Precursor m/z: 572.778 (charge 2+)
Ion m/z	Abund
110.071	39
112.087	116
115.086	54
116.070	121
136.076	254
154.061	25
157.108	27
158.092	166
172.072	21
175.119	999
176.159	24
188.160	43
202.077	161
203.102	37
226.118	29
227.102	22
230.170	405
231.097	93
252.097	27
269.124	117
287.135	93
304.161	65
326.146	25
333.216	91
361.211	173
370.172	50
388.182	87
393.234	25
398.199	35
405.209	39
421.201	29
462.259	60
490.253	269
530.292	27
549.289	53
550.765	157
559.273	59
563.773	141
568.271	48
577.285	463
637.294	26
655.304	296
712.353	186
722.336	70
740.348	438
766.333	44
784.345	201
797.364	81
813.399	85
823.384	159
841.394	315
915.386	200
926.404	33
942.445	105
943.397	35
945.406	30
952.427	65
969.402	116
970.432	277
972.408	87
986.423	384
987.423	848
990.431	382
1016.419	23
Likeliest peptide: (tmt)-MESYTER (near certain)
Intensity explained: 65% | Cleavages seen: 6 of 6 | Neutral mass: 1143.541 Da | Residues whose order the peaks leave open: none
Peak annotations:
175.119  y(1)
577.285  b(3)
740.348  b(4)
230.170  intact tag
841.394  b(5)
655.304  y(5)
970.432  b(6)
490.253  b(2)
136.076  imm Y
784.345  y(6)
712.353  a(4)
361.211  b(1)
158.092  y(1)-NH3
823.384  b(5)-H2O
563.773  p-H2O²⁺
112.087  imm R-NH3
942.445  a(6)
287.135  y(2)-NH3
231.097  internal-TE
333.216  a(1)
388.182  y(3)-NH3
813.399  a(5)
722.336  b(4)-H2O
952.427  b(6)-H2O
304.161  y(2)
462.259  a(2)
559.273  b(3)-H2O
549.289  a(3)
568.271  y(4)
766.333  y(6)-H2O
405.209  y(3)
203.102  internal-TE-CO
157.108  y(1)-H2O
637.294  y(5)-H2O

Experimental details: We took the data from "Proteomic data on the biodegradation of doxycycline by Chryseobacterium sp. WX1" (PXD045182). Biological source: Chryseobacterium sp. P567. Experimental condition: strain: WX1; material: cells; time: 24 h; medium: doxycycline degradation medium. The sample was digested using trypsin. Precursors were fragmented using HCD; instrument: Orbitrap Exploris 480.